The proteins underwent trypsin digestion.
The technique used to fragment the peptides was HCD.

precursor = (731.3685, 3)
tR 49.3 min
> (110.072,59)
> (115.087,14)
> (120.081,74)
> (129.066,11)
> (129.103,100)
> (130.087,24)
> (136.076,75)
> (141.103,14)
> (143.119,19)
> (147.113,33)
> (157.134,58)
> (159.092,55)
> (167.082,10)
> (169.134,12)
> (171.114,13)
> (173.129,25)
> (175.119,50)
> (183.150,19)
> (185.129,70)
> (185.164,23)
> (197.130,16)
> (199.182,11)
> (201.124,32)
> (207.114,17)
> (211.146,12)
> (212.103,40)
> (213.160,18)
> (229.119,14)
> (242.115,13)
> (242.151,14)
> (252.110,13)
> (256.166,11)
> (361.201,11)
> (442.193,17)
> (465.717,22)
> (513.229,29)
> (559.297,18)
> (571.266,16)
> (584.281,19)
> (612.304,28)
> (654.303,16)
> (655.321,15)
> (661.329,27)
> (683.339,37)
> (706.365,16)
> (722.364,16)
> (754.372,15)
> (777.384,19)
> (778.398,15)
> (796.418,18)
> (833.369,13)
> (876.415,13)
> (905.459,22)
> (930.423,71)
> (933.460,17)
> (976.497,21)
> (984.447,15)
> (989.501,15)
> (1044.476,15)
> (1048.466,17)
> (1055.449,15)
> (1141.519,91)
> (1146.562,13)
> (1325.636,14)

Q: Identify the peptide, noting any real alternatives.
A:
1) ALAPGSAEAVALPNPGDYHWR (near certain)

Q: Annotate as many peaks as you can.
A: 175.119: y(1); 361.201: y(2); 661.329: y(4); 833.369: y(6); 930.423: y(7); 465.717: y(7)^2; 1044.476: y(8); 1141.519: y(9); 571.266: y(9)^2; 1325.636: y(11); 185.129: b(2); 256.166: b(3); 157.134: a(2); 242.115: int. PGS; 242.151: int. AVA; 442.193: int. PGSAE; 513.229: int. PGSAEA; 110.072: immonium H; 136.076: immonium Y; 159.092: immonium W

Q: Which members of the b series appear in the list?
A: b2 and b3.

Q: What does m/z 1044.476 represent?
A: Peak at m/z 1044.476, assigned y(8): the last 8 residues (NPGDYHWR), charge 1+.

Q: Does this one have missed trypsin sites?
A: None were missed.